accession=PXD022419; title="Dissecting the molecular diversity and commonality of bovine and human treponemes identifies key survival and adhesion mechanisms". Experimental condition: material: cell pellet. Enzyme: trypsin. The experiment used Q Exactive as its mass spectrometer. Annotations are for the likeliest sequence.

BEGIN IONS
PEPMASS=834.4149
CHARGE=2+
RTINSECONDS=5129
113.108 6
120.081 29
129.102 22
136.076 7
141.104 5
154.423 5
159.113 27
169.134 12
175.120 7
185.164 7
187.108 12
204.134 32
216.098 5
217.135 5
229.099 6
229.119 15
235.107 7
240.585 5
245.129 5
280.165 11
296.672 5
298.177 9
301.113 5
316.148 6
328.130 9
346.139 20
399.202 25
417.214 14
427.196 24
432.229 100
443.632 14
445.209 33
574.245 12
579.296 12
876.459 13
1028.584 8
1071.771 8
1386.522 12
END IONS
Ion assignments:
  204.134 y2
  432.229 y4
  579.296 y5
  876.459 y8
  346.139 b3
  445.209 b4
  574.245 b5
  129.102 y1-18
  187.108 y2-17
  328.130 b3-18
  427.196 b4-18
  417.214 a4
  217.135 FP-28 internal
  229.099 PM internal
  229.119 VE internal
  235.107 FS internal
  245.129 FP internal
  280.165 PVT-18 internal
  298.177 PVT internal
  316.148 SVE internal
  120.081 imm F
Interpretation: (pyro)-QFSVEAFPVTFPMGK
Reliability: firm, 99%
Modifications: cyclisation to pyroglutamate on the N-terminus | Formula: C80H114N16O21S | Monoisotopic mass: 1666.8065 Da | Mass error: +5.2 ppm | Precursor neutral mass: 1666.815 Da | Residues the ladder does not order: Q1-S3, A6-F7, P8-T10, P12-M13, G14-K15